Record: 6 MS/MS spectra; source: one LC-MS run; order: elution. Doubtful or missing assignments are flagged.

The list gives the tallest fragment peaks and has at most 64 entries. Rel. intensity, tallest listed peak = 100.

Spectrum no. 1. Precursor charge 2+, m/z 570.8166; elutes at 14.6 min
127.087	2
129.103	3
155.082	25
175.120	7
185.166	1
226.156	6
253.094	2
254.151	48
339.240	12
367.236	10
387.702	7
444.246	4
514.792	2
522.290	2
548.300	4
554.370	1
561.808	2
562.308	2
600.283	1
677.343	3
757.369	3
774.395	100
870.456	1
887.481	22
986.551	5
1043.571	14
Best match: DHMLLKVER 0.50
Annotation:
127.087	2	none
129.103	3	none
155.082	25	none
175.120	7	y(1)
185.166	1	none
226.156	6	none
253.094	2	b(2)
254.151	48	none
339.240	12	none
367.236	10	none
387.702	7	none
444.246	4	none
514.792	2	none
522.290	2	none
548.300	4	none
554.370	1	none
561.808	2	prec-18(2+)
562.308	2	prec-17(2+)
600.283	1	none
677.343	3	none
757.369	3	none
774.395	100	none
870.456	1	none
887.481	22	none
986.551	5	none
1043.571	14	none

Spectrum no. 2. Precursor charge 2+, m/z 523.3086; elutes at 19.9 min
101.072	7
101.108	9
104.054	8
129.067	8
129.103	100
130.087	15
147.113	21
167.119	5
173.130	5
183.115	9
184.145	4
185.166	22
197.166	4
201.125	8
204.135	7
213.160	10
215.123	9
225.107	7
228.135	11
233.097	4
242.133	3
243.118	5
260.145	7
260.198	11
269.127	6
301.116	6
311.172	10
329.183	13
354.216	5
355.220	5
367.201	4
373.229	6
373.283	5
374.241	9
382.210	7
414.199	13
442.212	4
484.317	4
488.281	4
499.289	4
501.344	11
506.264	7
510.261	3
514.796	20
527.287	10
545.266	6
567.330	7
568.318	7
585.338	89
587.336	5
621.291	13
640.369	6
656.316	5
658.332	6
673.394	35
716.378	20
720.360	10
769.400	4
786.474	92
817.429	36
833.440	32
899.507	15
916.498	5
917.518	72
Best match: KMLGDQLLK 0.99
Modified residues: none | Chemical formula: C46H84N12O13S | Theoretical neutral mass: 1044.6002 Da | Protein match: Elongation factor 1-alpha (tuf, Q6LXI1)
Annotation:
101.072	7	imm(Q)
101.108	9	a(1)
104.054	8	imm(M)
129.067	8	none
129.103	100	y(1)-18
130.087	15	y(1)-17
147.113	21	y(1)
167.119	5	none
173.130	5	none
183.115	9	none
184.145	4	none
185.166	22	none
197.166	4	none
201.125	8	none
204.135	7	none
213.160	10	none
215.123	9	none
225.107	7	none
228.135	11	none
233.097	4	none
242.133	3	b(2)-18
243.118	5	b(2)-17
260.145	7	b(2)
260.198	11	y(2)
269.127	6	none
301.116	6	internal-GDQ
311.172	10	none
329.183	13	none
354.216	5	none
355.220	5	b(3)-18
367.201	4	none
373.229	6	b(3)
373.283	5	y(3)
374.241	9	none
382.210	7	none
414.199	13	internal-LGDQ
442.212	4	none
484.317	4	y(4)-17
488.281	4	none
499.289	4	none
501.344	11	y(4)
506.264	7	none
510.261	3	none
514.796	20	prec-17(2+)
527.287	10	none
545.266	6	none
567.330	7	none
568.318	7	none
585.338	89	none
587.336	5	none
621.291	13	none
640.369	6	none
656.316	5	b(6)-17
658.332	6	none
673.394	35	y(6)
716.378	20	none
720.360	10	none
769.400	4	b(7)-17
786.474	92	y(7)
817.429	36	none
833.440	32	none
899.507	15	b(8)
916.498	5	none
917.518	72	y(8)
Likely also present: GAVTMPNGLGK (2+, m/z 522.78): b(2) = 129.067, y(2) = 204.135, b(3) = 228.135, b(4) = 329.183, y(4) = 374.241, y(5) = 488.281, y(6) = 585.338, y(7) = 716.378, y(8) = 817.429, y(9) = 916.498

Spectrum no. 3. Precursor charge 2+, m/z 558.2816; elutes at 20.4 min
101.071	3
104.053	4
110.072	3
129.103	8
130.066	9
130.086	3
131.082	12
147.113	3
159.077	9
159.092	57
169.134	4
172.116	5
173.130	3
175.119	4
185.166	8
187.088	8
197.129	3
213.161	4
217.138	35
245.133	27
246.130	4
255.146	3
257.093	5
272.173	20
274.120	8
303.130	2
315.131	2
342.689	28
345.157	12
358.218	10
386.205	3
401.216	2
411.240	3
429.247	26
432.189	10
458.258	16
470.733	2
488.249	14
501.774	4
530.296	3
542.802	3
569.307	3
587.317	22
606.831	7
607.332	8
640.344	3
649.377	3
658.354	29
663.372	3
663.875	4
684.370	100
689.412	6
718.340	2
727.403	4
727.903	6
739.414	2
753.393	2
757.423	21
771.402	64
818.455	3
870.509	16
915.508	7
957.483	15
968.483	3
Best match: SAWSPVSEPR 0.99
Modified residues: none | Chemical formula: C49H74N14O16 | Theoretical neutral mass: 1114.5407 Da | Protein match: Uncharacterized protein (DVU_2427, Q729C4)
Annotation:
101.071	3	none
104.053	4	none
110.072	3	none
129.103	8	none
130.066	9	none
130.086	3	none
131.082	12	a(2)
147.113	3	none
159.077	9	b(2)
159.092	57	imm(W)
169.134	4	internal-PV-28
172.116	5	none
173.130	3	none
175.119	4	y(1)
185.166	8	none
187.088	8	none
197.129	3	internal-PV
213.161	4	none
217.138	35	none
245.133	27	none
246.130	4	none
255.146	3	y(2)-17
257.093	5	none
272.173	20	y(2)
274.120	8	internal-WS
303.130	2	none
315.131	2	none
342.689	28	y(6)(2+)
345.157	12	b(3)
358.218	10	none
386.205	3	y(7)(2+)
401.216	2	y(3)
411.240	3	none
429.247	26	none
432.189	10	b(4)
458.258	16	none
470.733	2	y(8)-17(2+)
488.249	14	y(4)
501.774	4	none
530.296	3	none
542.802	3	none
569.307	3	y(5)-18
587.317	22	y(5)
606.831	7	none
607.332	8	none
640.344	3	none
649.377	3	none
658.354	29	none
663.372	3	none
663.875	4	none
684.370	100	y(6)
689.412	6	none
718.340	2	none
727.403	4	none
727.903	6	none
739.414	2	none
753.393	2	y(7)-18
757.423	21	none
771.402	64	y(7)
818.455	3	none
870.509	16	none
915.508	7	none
957.483	15	y(8)
968.483	3	none
Likely also present: MIIVAGTPGAGK (2+, m/z 557.82): y(1) = 147.113, b(2) = 245.133, b(3) = 358.218, y(5) = 429.247, y(6) = 530.296, y(8) = 658.354, y(9) = 757.423, y(10) = 870.509

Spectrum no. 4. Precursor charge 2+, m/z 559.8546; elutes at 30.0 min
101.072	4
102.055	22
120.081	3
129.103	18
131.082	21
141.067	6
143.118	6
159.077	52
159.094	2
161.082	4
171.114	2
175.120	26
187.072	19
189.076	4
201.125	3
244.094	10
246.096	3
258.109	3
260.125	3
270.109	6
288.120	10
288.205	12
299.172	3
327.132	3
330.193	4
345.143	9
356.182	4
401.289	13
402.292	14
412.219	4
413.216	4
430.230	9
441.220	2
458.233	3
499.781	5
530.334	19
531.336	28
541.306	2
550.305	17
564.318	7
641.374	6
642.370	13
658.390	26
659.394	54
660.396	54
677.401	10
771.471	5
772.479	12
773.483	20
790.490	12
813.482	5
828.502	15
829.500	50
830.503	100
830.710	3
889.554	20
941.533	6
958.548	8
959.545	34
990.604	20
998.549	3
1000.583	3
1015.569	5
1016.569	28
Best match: KTVLLFLER 0.98
Modified residues: none | Chemical formula: C53H91N13O13 | Theoretical neutral mass: 1117.6859 Da | Protein match: TPR domain protein/response regulator receiver domain protein (DVU_2937, Q727B8)
Annotation:
101.072	4	none
102.055	22	imm(E)
120.081	3	imm(F)
129.103	18	none
131.082	21	none
141.067	6	none
143.118	6	none
159.077	52	none
159.094	2	none
161.082	4	none
171.114	2	none
175.120	26	y(1)
187.072	19	none
189.076	4	none
201.125	3	none
244.094	10	none
246.096	3	none
258.109	3	none
260.125	3	none
270.109	6	none
288.120	10	none
288.205	12	none
299.172	3	none
327.132	3	none
330.193	4	none
345.143	9	none
356.182	4	none
401.289	13	none
402.292	14	none
412.219	4	none
413.216	4	none
430.230	9	none
441.220	2	none
458.233	3	none
499.781	5	none
530.334	19	none
531.336	28	none
541.306	2	none
550.305	17	none
564.318	7	y(4)
641.374	6	none
642.370	13	none
658.390	26	none
659.394	54	y(5)-18
660.396	54	none
677.401	10	y(5)
771.471	5	none
772.479	12	y(6)-18
773.483	20	none
790.490	12	y(6)
813.482	5	none
828.502	15	none
829.500	50	none
830.503	100	none
830.710	3	none
889.554	20	y(7)
941.533	6	none
958.548	8	none
959.545	34	none
990.604	20	y(8)
998.549	3	none
1000.583	3	none
1015.569	5	none
1016.569	28	none
Likely also present: TGEGLQELLR (2+, m/z 558.31): b(2) = 159.077, b(3) = 288.120, y(2) = 288.205, b(4) = 345.143, y(3) = 401.289, y(4) = 530.334, y(5) = 658.390, y(6) = 771.471, y(7) = 828.502

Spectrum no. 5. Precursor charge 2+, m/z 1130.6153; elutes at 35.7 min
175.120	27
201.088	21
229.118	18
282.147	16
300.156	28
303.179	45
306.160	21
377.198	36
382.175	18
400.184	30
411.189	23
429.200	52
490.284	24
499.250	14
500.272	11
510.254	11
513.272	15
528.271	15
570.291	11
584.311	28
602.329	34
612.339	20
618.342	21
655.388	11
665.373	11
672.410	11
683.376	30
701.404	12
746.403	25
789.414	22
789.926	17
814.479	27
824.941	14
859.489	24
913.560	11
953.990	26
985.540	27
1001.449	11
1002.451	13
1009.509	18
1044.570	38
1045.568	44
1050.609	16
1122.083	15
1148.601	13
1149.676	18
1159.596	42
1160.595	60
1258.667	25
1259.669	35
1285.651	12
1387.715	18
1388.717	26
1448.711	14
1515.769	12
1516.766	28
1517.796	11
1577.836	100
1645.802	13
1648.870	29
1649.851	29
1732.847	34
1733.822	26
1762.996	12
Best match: VGAGDVLAPTDDVHVLVALDQR 0.90
Modified residues: none | Chemical formula: C98H162N28O33 | Theoretical neutral mass: 2259.1859 Da | Protein match: Pyruvate ferredoxin oxidoreductase, alpha subunit (porA, Q72BR5)
Annotation:
175.120	27	y(1)
201.088	21	none
229.118	18	none
282.147	16	none
300.156	28	internal-ALD
303.179	45	y(2)
306.160	21	none
377.198	36	none
382.175	18	b(5)-18
400.184	30	b(5)
411.189	23	none
429.200	52	none
490.284	24	none
499.250	14	b(6)
500.272	11	none
510.254	11	none
513.272	15	none
528.271	15	none
570.291	11	none
584.311	28	y(5)-18
602.329	34	y(5)
612.339	20	b(7)
618.342	21	none
655.388	11	none
665.373	11	b(8)-18
672.410	11	none
683.376	30	b(8)
701.404	12	y(6)
746.403	25	none
789.414	22	y(14)(2+)
789.926	17	none
814.479	27	y(7)
824.941	14	y(15)(2+)
859.489	24	none
913.560	11	y(8)
953.990	26	none
985.540	27	none
1001.449	11	none
1002.451	13	none
1009.509	18	none
1044.570	38	none
1045.568	44	none
1050.609	16	y(9)
1122.083	15	prec-17(2+)
1148.601	13	none
1149.676	18	y(10)
1159.596	42	none
1160.595	60	none
1258.667	25	none
1259.669	35	none
1285.651	12	none
1387.715	18	none
1388.717	26	none
1448.711	14	none
1515.769	12	none
1516.766	28	none
1517.796	11	none
1577.836	100	y(14)
1645.802	13	none
1648.870	29	y(15)
1649.851	29	none
1732.847	34	none
1733.822	26	none
1762.996	12	none

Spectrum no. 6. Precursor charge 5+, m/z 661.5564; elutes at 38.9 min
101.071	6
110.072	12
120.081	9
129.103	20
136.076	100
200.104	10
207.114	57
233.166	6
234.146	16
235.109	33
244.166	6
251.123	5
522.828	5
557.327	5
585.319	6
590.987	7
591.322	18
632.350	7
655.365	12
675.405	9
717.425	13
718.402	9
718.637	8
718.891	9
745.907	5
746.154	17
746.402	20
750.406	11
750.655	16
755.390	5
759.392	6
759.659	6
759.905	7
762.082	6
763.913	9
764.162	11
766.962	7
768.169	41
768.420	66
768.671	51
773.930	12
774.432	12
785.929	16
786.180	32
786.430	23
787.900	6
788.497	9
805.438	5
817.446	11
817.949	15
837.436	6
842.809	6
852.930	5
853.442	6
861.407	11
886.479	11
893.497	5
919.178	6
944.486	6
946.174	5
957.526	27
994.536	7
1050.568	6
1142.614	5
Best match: YAAQDTELKALWEDHVLFEKQLAKLESK 0.90
Modified residues: none | Chemical formula: C151H235N37O46 | Theoretical neutral mass: 3302.7187 Da | Protein match: DUF465 domain-containing protein (DVU_1375, Q72CA8)
Annotation:
101.071	6	imm(Q)
110.072	12	imm(H)
120.081	9	imm(F)
129.103	20	y(1)-18
136.076	100	imm(Y)
200.104	10	none
207.114	57	a(2)
233.166	6	none
234.146	16	y(2)
235.109	33	b(2)
244.166	6	none
251.123	5	none
522.828	5	y(9)(2+)
557.327	5	y(14)(3+)
585.319	6	none
590.987	7	none
591.322	18	none
632.350	7	none
655.365	12	none
675.405	9	y(6)
717.425	13	y(12)(2+)
718.402	9	none
718.637	8	none
718.891	9	none
745.907	5	none
746.154	17	none
746.402	20	none
750.406	11	none
750.655	16	none
755.390	5	none
759.392	6	none
759.659	6	none
759.905	7	none
762.082	6	y(19)(3+)
763.913	9	none
764.162	11	none
766.962	7	y(13)(2+)
768.169	41	none
768.420	66	none
768.671	51	none
773.930	12	none
774.432	12	none
785.929	16	none
786.180	32	none
786.430	23	none
787.900	6	none
788.497	9	y(7)
805.438	5	none
817.446	11	none
817.949	15	none
837.436	6	none
842.809	6	none
852.930	5	none
853.442	6	none
861.407	11	none
886.479	11	none
893.497	5	none
919.178	6	y(23)(3+)
944.486	6	none
946.174	5	none
957.526	27	y(16)(2+)
994.536	7	none
1050.568	6	y(17)(2+)
1142.614	5	y(19)(2+)

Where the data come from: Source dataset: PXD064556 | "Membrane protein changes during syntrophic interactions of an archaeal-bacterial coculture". The study covers Nitratidesulfovibrio vulgaris str. Hildenborough and Methanococcus maripaludis S2. Sample details: material: whole cells; medium: CCMA medium, anaerobic, 37 °C; time: stationary phase. For digestion, trypsin was used. The fragmentation method was HCD, and the measurements were made on Orbitrap Exploris 480.